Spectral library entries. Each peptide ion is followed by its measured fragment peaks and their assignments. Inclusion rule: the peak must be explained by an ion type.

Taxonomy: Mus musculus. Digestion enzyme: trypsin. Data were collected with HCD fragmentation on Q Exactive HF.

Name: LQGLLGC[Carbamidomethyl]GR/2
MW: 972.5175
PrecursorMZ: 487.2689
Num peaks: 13
158.092 15 y1-NH3
175.119 42 y1
225.124 16 b2-NH3
242.150 19 b2
299.172 24 b3
392.171 6 y3
432.166 8 y4-NH3
449.193 51 y4
562.277 41 y5
675.359 9 y6
732.383 100 y7
843.413 17 y8-NH3
860.444 9 y8
Certainty: secure

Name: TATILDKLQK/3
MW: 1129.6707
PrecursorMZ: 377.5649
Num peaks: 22
129.103 61 y1-H2O
130.087 20 y1-NH3
145.097 100 a2
147.113 15 y1
155.082 5 b2-H2O
173.092 23 b2
256.129 6 b3-H2O
257.161 13 y2-H2O
258.145 23 y2-NH3
275.172 14 y2
357.214 13 int(LDK)
370.245 4 y3-H2O
388.256 24 y3
470.298 23 int(ILDK)
485.272 3 int(DKLQ)
498.341 3 y4-H2O
516.351 19 y4
613.367 3 y5-H2O
614.350 3 y5-NH3
631.379 24 y5
744.463 43 y6
857.545 6 y7
Certainty: secure